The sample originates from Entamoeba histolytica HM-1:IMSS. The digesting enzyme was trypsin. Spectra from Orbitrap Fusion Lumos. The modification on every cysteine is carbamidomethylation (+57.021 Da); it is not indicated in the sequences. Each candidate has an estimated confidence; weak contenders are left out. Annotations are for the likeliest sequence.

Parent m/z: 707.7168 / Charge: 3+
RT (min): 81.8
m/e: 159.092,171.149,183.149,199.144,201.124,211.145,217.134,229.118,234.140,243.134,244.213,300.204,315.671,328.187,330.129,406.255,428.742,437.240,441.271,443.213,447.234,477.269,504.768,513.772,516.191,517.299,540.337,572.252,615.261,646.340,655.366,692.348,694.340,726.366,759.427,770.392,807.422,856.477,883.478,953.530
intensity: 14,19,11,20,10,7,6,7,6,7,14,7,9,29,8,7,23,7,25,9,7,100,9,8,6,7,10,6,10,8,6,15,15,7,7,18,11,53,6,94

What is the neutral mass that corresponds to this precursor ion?
The value is 2120.129 Da, the product of (m/z − 1.00728) and 3.

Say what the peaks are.
517.299 (y(4)); 646.340 (y(5) +E); 759.427 (y(6) +L); 856.477 (y(7) +P); 428.742 (y(7) 2+); 953.530 (y(8) +P); 477.269 (y(8) 2+); 199.144 (b(2) +VV); 328.187 (b(3) +E); 441.271 (b(4) +I); 540.337 (b(5) +V); 655.366 (b(6) +D); 770.392 (b(7) +D); 883.478 (b(8) +L); 171.149 (a(2)); 183.149 (internal IP-CO); 201.124 (internal VE-CO); 211.145 (internal IP); 229.118 (internal VE); 243.134 (internal EI); 330.129 (internal VDD); 437.240 (internal PPLE); 443.213 (internal IVDD); 694.340 (internal PPLEEQ)

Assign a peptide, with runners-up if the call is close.
VVEIVDDLGDIPPLEEQIK (confidence 99%)

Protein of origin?
MIB/HERC2 domain-containing protein (EHI_188760, C4M2U3), residues 156 to 174 (other genes whose proteins hold it: 1).